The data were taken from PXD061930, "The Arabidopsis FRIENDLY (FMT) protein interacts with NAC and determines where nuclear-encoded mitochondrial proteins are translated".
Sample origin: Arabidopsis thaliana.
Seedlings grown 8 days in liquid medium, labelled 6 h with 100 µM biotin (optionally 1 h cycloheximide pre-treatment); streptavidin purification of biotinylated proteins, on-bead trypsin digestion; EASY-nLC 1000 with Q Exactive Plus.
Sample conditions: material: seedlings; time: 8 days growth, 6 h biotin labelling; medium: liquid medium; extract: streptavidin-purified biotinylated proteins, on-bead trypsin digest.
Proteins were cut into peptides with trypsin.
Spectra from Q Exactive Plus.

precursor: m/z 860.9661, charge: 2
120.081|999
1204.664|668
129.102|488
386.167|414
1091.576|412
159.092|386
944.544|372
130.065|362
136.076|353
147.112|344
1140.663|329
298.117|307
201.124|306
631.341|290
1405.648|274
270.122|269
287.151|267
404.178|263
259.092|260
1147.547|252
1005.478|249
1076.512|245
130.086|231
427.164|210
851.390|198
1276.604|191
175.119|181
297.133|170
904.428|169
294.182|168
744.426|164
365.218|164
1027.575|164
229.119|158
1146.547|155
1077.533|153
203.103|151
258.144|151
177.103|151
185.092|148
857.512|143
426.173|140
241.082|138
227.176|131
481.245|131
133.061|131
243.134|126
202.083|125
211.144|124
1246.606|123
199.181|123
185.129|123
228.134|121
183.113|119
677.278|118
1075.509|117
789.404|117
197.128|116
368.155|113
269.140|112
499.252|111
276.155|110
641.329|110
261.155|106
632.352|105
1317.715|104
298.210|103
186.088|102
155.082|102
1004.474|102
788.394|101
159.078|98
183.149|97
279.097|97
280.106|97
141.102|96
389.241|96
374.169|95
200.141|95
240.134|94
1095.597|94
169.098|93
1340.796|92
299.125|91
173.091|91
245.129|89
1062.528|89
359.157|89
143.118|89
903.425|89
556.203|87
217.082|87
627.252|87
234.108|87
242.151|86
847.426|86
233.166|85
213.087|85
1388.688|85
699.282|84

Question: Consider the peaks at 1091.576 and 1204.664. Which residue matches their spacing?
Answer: Measured gap 113.088 versus residue mass 113.084: a match to leucine or isoleucine (L/I).

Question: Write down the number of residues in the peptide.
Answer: 15 amino acid residues.

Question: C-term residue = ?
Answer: The residue is lysine (K).

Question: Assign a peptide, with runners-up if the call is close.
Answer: TTNSILM(ox)SLINQLEK
Confidence: strong

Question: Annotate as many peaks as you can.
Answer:
129.102 → y1-H2O
130.086 → y1-NH3
147.112 → y1
185.092 → b2-H2O
203.103 → b2
258.144 → y2-H2O
276.155 → y2
386.167 → b4-H2O
389.241 → y3
404.178 → b4
499.252 → b5-H2O
631.341 → y5
744.426 → y6
857.512 → y7
944.544 → y8
1027.575 → y9-CH4SO
1091.576 → y9
1140.663 → y10-CH4SO
1204.664 → y10

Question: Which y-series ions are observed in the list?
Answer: y1, y2, y3, y5, y6, y7, y8, y9 and y10.

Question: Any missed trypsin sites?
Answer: The peptide contains none.

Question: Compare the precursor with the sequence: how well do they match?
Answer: Using the theoretical m/z of 860.9611, one obtains an error of +5.8 ppm.